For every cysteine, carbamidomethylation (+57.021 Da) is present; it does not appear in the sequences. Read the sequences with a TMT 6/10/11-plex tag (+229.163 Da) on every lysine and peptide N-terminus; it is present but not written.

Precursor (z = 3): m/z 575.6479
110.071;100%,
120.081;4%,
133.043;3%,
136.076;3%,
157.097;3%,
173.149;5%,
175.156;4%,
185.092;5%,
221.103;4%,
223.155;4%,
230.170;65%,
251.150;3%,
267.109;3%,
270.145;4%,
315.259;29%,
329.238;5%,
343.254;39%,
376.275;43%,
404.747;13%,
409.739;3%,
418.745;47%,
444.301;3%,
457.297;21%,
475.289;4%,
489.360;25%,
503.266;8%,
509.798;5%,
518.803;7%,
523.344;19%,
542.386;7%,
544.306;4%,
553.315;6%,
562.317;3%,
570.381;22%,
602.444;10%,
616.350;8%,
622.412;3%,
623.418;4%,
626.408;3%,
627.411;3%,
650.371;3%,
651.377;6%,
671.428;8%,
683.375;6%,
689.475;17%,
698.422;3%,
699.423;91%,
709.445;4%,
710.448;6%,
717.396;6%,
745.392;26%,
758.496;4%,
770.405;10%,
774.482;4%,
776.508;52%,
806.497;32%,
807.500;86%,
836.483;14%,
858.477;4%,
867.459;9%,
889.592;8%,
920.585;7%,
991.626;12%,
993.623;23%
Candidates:
1. DGTIEIPSCFK, probable
Mods: only the fixed ones | Chemical formula: C71[13C]8H127N15[15N]2O23S | Backbone bonds with an ion: 8 of 10 | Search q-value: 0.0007 | Measured neutral mass: 1723.922 Da | Residues whose order the peaks leave open: D1-T3
Peak assignments: 120.081: imm F; 133.043: imm C(cam); 230.170: tag ion; 376.275: y1; 503.266: b3; 523.344: y2; 616.350: b4; 683.375: y3; 717.396: a5; 745.392: b5; 770.405: y4; 858.477: b6; 867.459: y5
Another precursor seems to contribute: VQIEHISSLIK/3 at m/z 575.69, with 457.297: b2; 489.360: y2; 570.381: b3; 602.444: y3; 689.475: y4; 699.423: b4; 776.508: y5; 836.483: b5; 889.592: y6

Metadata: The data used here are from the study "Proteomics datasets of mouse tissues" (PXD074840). The sample was sourced from Mus musculus. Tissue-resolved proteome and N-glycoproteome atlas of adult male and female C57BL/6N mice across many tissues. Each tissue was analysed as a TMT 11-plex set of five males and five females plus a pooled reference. The sample: strain: C57BL/6N; sex: male and female mixed in TMT set. Proteolytic enzyme: trypsin. Mass spectrometer Orbitrap Exploris 240, fragmentation HCD.